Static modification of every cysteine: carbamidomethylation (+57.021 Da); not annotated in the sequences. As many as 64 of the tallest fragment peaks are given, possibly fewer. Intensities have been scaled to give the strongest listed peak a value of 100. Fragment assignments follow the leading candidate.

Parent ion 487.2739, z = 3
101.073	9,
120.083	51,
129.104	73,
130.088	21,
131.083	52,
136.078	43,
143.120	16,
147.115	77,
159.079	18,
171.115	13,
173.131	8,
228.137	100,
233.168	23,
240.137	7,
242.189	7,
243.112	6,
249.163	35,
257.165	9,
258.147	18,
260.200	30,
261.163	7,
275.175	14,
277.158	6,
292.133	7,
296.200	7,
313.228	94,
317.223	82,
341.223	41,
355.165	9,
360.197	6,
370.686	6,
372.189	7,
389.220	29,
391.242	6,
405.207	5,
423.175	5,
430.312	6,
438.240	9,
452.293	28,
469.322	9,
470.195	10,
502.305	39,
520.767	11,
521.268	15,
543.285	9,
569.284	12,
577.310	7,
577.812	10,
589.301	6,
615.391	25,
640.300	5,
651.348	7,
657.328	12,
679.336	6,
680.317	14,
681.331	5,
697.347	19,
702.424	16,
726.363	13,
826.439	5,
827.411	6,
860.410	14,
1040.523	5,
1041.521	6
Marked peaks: 147.12 [y1 +K]; 275.18 [y2 +Q]; 389.22 [y3 +N]; 502.31 [y4 +I]; 615.39 [y5 +L]; 702.42 [y6 +S]; 242.19 [b2 +KL]; 543.29 [b5 +GDE]; 657.33 [b6 +N]; 129.10 [y1-H2O]; 130.09 [y1-NH3]; 257.17 [y2-H2O]; 258.15 [y2-NH3]; 372.19 [y3-NH3]; 640.30 [b6-NH3]; 370.69 [b7-H2O 2+]; 341.22 [int. LIN]; 101.07 [imm. Q]
Putative peptide: KLGDENTSLINQK - fairly confident
Modifications: none | Precursor mass error: +21.9 ppm | Intensity explained: 33% | Backbone bonds with an ion: 9 of 12 | Taxon: Carnobacterium maltaromaticum | Precursor neutral mass: 1458.800 Da

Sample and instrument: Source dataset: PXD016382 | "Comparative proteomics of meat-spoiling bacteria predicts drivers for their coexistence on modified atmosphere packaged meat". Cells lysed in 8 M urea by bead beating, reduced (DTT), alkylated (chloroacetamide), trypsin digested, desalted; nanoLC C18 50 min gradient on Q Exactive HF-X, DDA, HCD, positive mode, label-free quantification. Experimental condition: material: bacterial cells; medium: meat simulation medium; time: exponential growth phase. The proteins had been digested by trypsin. The spectra come from Q Exactive HF-X, and fragmentation was by HCD.